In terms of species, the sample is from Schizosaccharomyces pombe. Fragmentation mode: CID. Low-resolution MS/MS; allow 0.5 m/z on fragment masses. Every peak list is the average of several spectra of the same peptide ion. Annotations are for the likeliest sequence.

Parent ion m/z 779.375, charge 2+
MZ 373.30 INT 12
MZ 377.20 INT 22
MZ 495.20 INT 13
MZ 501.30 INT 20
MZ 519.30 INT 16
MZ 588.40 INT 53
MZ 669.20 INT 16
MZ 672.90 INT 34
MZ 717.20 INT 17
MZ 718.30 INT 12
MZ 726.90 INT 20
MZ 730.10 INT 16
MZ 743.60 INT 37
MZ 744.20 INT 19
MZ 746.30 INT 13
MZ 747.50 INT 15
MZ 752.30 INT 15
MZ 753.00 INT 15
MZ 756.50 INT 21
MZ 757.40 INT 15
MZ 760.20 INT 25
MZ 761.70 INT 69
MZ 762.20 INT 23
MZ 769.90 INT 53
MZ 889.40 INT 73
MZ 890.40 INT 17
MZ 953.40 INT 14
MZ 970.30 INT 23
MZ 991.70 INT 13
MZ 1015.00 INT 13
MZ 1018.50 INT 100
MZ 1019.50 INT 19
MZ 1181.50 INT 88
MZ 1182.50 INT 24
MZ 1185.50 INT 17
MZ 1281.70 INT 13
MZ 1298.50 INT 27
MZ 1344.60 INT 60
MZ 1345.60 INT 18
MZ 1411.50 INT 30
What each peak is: 373.30 y_3+ +ILK, 501.30 y_5+ +GA, 588.40 y_6+ +S, 889.40 y_9+ +DGE, 1018.50 y_10+ +E, 1181.50 y_11+ +Y, 1344.60 y_12+ +Y, 672.90 y_12++, 730.10 y_13++ +N, 377.20 b_3+ +VNY, 669.20 b_5+ +YE, 970.30 b_8+ +DGE, 1185.50 b_11+ +SGA, 1298.50 b_12+ +I, 1411.50 b_13+ +L, 953.40 b_8-NH3+, 769.90 p-H2O++, 890.40 y_9+ M+1, 1019.50 y_10+ M+1, 1182.50 y_11+ M+1, 1345.60 y_12+ M+1
Candidates:
#1 VNYYEDGESGAILK - 99%
Formula: C69H104N16O25
Theoretical neutral mass: 1556.7359 Da
Source protein: U1 snRNP-associated protein usp109 (usp109, O94621)
Residues: 29-42